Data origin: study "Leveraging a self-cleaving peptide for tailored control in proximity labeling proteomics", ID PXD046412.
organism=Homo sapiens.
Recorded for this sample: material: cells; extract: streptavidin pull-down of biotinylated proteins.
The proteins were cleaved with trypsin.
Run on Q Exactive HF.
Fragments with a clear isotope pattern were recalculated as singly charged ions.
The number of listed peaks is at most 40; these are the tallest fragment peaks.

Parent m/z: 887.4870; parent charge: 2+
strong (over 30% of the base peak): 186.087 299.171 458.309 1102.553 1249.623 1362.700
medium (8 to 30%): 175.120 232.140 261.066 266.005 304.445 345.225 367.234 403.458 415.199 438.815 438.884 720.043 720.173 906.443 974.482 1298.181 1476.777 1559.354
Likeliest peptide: GQLLIFGATNWDLIGR - 99%
Chemical formula: C82H128N22O22 | Error: +1.2 ppm | Matched intensity: 71% | Source protein: Protein RCC2 (RCC2, Q9P258) | Position in protein: 104-119 | Order not shown by the fragments: G1-Q2, G7-D12
Labelled peaks: 175.120 = y1, 186.087 = b2, 232.140 = y2, 299.171 = b3, 345.225 = y3, 415.199 = int. WDL, 458.309 = y4, 1102.553 = y10, 1249.623 = y11, 1362.700 = y12